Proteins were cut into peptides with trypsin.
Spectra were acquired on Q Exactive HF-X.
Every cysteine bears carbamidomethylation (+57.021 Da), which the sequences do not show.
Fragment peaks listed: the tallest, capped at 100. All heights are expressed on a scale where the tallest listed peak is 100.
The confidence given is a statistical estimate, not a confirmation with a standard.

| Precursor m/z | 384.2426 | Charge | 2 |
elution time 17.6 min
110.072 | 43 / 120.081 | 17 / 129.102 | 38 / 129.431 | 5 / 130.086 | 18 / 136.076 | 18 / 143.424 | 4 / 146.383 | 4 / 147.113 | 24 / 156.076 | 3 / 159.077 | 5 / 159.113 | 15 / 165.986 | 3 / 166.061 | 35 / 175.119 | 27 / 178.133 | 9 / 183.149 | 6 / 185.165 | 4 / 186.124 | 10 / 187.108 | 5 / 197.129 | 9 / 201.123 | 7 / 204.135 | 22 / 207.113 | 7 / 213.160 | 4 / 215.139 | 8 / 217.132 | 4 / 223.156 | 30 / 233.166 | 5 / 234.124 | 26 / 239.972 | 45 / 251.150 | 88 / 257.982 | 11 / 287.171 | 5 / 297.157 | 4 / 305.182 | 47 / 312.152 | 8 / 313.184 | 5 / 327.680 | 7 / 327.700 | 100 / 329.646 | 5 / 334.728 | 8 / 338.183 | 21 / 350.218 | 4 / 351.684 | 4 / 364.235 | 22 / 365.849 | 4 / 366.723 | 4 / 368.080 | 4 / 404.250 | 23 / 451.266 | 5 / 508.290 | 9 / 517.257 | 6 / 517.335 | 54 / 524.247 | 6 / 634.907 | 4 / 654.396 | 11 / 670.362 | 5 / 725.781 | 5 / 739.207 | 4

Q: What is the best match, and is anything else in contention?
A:
  LHLVTGK (almost certain)

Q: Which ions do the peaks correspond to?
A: 110.072: Imm-H; 129.102: y1-H2O; 130.086: y1-NH3; 147.113: y1; 159.077: internal-TG; 185.165: internal-LV-CO; 186.124: y2-H2O; 187.108: y2-NH3; 201.123: internal-VT; 204.135: y2; 213.160: internal-LV; 223.156: a2; 251.150: b2; 287.171: y3-H2O; 305.182: y3; 327.700: y6++; 350.218: internal-HLV; 364.235: b3; 404.250: y4; 451.266: internal-HLVT; 517.335: y5; 654.396: y6

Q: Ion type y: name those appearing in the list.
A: y1, y2, y3, y4, y5 and y6.

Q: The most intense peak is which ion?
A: Identity of m/z 327.700: y6++ - the last 6 residues (HLVTGK), charge 2+.

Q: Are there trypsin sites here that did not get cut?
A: Missed sites: 0.

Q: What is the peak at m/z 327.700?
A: The peak at m/z 327.700 belongs to y6++, i.e. the last 6 residues (HLVTGK), charge 2+.